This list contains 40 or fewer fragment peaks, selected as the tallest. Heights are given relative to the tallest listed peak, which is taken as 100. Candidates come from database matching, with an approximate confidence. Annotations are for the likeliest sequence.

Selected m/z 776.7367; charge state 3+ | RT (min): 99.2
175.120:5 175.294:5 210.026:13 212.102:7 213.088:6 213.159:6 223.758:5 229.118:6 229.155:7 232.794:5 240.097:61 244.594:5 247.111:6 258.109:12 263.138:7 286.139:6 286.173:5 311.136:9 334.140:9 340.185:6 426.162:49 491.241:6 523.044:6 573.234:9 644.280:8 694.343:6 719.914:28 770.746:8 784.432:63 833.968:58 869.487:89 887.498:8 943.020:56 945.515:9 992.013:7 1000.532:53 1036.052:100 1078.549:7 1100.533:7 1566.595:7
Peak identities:
y1	175.120
y12(2+)	719.914
y13(2+)	784.432
y14(2+)	833.968
y15(2+)	869.487
y16(2+)	943.020
y17(2+)	1000.532
y18(2+)	1036.052
b2	258.109
y17-NH3(2+)	992.013
b2-H2O	240.097
b3-H2O	311.136
b4-H2O	426.162
b5-H2O	573.234
internal-VE	229.118
internal-ADF	334.140
Matches: {"EQADFAVEALAKATYERLFR": "90%"}
Elemental formula: C105H162N28O32
Precursor error: -1.2 ppm
Intensity explained: 79%

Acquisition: The sample under study is from Homo sapiens. Protease used: trypsin. Fragmentation used: HCD.